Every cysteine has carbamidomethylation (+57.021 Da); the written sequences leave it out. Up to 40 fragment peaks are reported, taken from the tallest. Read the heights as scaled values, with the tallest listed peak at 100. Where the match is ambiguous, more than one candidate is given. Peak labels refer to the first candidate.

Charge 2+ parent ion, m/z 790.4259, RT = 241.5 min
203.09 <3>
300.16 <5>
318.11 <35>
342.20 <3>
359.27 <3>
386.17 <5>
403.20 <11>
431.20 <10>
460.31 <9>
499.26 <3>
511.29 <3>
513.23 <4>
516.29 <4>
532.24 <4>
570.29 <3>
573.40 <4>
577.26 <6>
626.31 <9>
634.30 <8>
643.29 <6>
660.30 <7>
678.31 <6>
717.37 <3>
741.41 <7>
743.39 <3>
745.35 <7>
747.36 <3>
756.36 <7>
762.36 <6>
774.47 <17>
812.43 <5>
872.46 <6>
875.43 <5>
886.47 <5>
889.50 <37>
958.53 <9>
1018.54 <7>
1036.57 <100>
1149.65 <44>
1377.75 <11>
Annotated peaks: b2 = 203.09, int. ADL = 300.16, b3 = 318.11, int. DLL = 342.20, y3 = 359.27, a4 = 403.20, b4 = 431.20, y4 = 460.31, y5 = 573.40, y7 = 774.47, y8 = 889.50, y9 = 1036.57, y10 = 1149.65, y12 = 1377.75
Likeliest peptide: MADLLFDSNLTLVK
Probability: 0.99
Could also be: none
Elemental formula: C71H118N16O22S | Calculated monoisotopic mass: 1578.8327 Da | Mass error: +2.9 ppm | Explained intensity: 68% | Bonds covered: 9 of 13 | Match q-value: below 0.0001 | Organism: Toxoplasma gondii | Precursor neutral mass: 1578.837 Da

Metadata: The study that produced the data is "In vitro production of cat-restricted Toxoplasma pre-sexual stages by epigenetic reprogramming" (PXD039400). Species in the dataset: Homo sapiens and Toxoplasma gondii RH. Recorded for this sample: strain: RH AP2XII-1 mAID / AP2XI-2 mAID; material: infected human foreskin fibroblast cells; genotype: AP2XII-1 and AP2XI-2 conditional double knockdown (auxin-inducible degron); treatment: indole-3-acetic acid (AP2 depletion); time: 48 h; medium: DMEM with 10% fetal bovine serum. Proteins were cut into peptides with trypsin. The instrument in this experiment was Q Exactive HF.